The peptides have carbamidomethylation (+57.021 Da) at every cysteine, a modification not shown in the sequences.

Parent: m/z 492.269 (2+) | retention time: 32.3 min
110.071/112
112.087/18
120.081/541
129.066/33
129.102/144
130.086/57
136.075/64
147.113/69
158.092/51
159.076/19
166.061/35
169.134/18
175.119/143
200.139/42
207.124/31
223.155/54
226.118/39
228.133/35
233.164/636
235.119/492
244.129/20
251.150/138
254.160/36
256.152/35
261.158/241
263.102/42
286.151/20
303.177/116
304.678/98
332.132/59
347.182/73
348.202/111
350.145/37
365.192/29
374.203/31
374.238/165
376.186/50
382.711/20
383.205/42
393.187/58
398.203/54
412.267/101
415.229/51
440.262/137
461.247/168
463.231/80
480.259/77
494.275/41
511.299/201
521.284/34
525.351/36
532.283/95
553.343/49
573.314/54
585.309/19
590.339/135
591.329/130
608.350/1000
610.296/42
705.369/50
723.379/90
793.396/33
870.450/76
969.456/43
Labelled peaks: 147.11 (y1), 374.24 (y3), 511.30 (y4), 256.15 (y4^2), 608.35 (y5), 304.68 (y5^2), 870.45 (y7), 261.16 (b2), 376.19 (b3), 610.30 (b5), 723.38 (b6), 129.10 (y1-18), 130.09 (y1-17), 244.13 (y2-17), 494.28 (y4-17), 591.33 (y5-17), 705.37 (b6-18), 233.16 (a2), 200.14 (LN-28 internal), 207.12 (PH-28 internal), 223.16 (HL-28 internal), 228.13 (LN internal), 235.12 (PH internal), 251.15 (HL internal), 263.10 (FN[Deamidated] internal), 348.20 (PHL internal), 350.15 (N[Deamidated]PH internal), 365.19 (HLN internal), 463.23 (N[Deamidated]PHL internal), 110.07 (imm. H), 120.08 (imm. F)
Peptide call: IFN[Deamidated]PHLNK
ID confidence: almost certain
Matched intensity: 71%
Bond coverage: 7 of 7
Protein: Transcription cofactor vestigial-like protein 4 (VGLL4, Q14135)
Residues: 80-87
Order not fixed by the main ion series: none

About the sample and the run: The sample was prepared from Homo sapiens. Enzyme used for proteolysis: trypsin. Spectra were acquired by HCD fragmentation.